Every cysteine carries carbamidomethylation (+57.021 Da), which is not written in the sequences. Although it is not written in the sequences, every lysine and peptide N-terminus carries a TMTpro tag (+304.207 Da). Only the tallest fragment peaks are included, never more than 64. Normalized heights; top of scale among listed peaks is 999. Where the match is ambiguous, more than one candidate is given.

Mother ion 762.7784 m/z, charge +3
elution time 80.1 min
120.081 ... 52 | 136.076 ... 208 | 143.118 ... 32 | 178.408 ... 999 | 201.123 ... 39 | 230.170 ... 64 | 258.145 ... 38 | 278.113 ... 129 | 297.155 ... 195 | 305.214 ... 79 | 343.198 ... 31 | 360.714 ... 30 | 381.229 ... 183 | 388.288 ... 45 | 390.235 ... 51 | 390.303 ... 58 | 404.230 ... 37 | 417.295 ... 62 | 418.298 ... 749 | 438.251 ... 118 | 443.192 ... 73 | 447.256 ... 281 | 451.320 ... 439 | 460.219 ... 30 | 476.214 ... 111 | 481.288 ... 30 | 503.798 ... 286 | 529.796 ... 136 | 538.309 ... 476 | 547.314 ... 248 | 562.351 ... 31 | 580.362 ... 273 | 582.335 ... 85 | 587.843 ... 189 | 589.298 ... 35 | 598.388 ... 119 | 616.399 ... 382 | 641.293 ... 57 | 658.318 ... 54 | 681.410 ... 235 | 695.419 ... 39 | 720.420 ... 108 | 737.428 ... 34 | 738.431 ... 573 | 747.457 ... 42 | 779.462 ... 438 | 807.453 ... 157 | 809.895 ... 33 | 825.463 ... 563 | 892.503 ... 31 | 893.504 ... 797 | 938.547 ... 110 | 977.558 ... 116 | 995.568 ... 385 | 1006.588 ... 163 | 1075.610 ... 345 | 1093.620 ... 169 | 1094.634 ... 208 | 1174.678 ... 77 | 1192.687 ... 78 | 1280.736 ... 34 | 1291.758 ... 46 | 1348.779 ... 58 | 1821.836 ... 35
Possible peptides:
1) IPTYNISVVGLSGTEK: firm
Modifications: only the fixed ones
Matched intensity: 65%
Bond coverage: 14 of 15
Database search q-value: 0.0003
Organism: Homo sapiens
Stretches of unproven order: P2-T3
Fragment assignments: imm Y at 136.076, internal-IS at 201.123, internal-GLS at 258.145, internal-YN at 278.113, tag ion at 305.214, internal-SVVG at 343.198, y4-H2O^2 at 360.714, a1 at 390.303, y5-H2O^2 at 404.230, b1 at 418.298, y1 at 451.320, internal-PTYN at 476.214, y2-H2O at 562.351, y2 at 580.362, internal-PTYNI at 589.298, b3-H2O at 598.388, b3 at 616.399, y3 at 681.410, y4-H2O at 720.420, y4 at 738.431, b4 at 779.462, y5-H2O at 807.453, y5 at 825.463, b5 at 893.504, y6 at 938.547, y7-H2O at 977.558, y7 at 995.568, b6 at 1006.588, b7-H2O at 1075.610, b7 at 1093.620, y8 at 1094.634, b8-H2O at 1174.678, b8 at 1192.687, y10 at 1280.736, b9 at 1291.758, b10 at 1348.779

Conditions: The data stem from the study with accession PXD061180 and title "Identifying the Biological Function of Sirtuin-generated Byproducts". The sample material stems from Homo sapiens. Experimental condition: strain: HCT116; material: cell lysate; extract: soluble fraction after 48-58 °C heat gradient; multiplexed treatments: water control, O-acetyl-ADP-ribose, ADP-ribose, nicotinamide, NAD, AMP (1 mM each). The proteins had been digested by trypsin. Tandem mass spectra were obtained on Orbitrap Fusion Lumos by means of HCD fragmentation.